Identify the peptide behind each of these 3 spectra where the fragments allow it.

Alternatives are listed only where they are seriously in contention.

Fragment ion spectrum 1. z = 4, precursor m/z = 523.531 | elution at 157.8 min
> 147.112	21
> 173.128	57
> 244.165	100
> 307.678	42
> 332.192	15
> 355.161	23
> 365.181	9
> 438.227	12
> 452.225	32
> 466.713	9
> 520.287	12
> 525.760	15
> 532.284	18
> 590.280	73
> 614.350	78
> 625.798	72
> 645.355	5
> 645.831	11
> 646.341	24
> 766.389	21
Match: LRFDFSHFEAVKPEQIK (prob. 50%); alternatively LRFDFSHFEAVKPEQLK (prob. 50%)
Peak labels under the best match: 614.350 = y5; 590.280 = b9++; 625.798 = b10++; 307.678 = y5++; 452.225 = b7++; 355.161 = PEQ internal; 766.389 = b6; 147.112 = y1; 532.284 = b4; 525.760 = b8++

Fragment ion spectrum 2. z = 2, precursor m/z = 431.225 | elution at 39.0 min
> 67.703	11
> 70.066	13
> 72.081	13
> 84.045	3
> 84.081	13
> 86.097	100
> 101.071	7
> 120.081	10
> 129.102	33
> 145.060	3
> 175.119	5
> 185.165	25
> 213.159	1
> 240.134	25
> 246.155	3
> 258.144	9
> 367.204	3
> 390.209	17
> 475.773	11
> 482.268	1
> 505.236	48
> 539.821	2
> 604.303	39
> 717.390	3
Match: GSLVDSQR (prob. 99%)
Formula: C34H60N12O14
Protein match: Alanine--tRNA ligase (alaS, Q88EI8)
Peak labels: 86.097 = L/I immonium; 505.236 = y4; 604.303 = y5; 240.134 = b3-H2O; 185.165 = LV-CO internal; 390.209 = y3; 72.081 = V immonium; 258.144 = b3; 101.071 = Q immonium; 175.119 = y1; 84.045 = Q-NH3 immonium; 145.060 = b2; 717.390 = y6; 213.159 = LV internal

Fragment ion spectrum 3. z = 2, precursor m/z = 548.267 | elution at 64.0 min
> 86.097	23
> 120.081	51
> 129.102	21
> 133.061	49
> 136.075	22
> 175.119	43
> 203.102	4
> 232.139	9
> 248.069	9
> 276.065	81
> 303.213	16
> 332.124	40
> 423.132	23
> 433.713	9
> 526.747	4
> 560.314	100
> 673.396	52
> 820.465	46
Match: DC(cam)FLGAEKR (prob. 99%)
Formula: C46H74N14O15S
Protein match: Alanine--tRNA ligase (alaS, Q88EI8)
Peak labels: 560.314 = y5; 276.065 = b2; 673.396 = y6; 120.081 = F immonium; 820.465 = y7; 175.119 = y1; 86.097 = L/I immonium; 423.132 = b3; 303.213 = y2; 248.069 = a2

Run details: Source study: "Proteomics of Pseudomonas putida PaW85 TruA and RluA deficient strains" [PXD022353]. The biological source of the sample is Pseudomonas putida KT2440. Recorded for this sample: strain: PaW85 (KT2440 isogenic); material: whole cells; genotype: rluA deletion; medium: M9 glucose + casamino acids; time: mid-log phase. The proteins underwent trypsin digestion. The instrument in this experiment was LTQ Orbitrap XL.